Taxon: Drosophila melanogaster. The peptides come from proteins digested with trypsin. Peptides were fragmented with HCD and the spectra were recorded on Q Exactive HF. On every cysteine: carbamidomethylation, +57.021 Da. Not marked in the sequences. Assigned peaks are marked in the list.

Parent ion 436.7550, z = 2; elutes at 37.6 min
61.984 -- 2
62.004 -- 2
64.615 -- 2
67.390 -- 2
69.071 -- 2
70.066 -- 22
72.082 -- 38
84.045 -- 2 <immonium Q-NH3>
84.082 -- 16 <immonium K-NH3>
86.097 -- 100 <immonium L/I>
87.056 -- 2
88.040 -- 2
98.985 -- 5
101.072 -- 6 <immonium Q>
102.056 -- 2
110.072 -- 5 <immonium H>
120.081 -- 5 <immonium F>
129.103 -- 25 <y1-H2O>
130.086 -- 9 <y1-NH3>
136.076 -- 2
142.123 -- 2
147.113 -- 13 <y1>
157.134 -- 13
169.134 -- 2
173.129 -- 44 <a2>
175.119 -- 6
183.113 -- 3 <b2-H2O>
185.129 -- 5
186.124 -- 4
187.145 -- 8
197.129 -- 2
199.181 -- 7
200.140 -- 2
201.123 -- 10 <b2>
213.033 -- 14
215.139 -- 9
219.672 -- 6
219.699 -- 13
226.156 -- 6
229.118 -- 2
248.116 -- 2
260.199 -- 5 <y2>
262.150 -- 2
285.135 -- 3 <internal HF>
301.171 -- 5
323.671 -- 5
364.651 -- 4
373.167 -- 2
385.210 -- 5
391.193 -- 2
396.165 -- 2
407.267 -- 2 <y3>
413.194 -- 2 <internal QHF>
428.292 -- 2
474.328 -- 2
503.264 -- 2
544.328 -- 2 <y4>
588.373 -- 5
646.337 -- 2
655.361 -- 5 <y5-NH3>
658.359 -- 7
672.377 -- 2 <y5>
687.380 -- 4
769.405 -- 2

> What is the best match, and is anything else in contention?
SIQHFLK (confidence 99%)

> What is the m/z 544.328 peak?
You are looking at y4 at m/z 544.328, which corresponds to the last 4 residues (HFLK), charge 1+.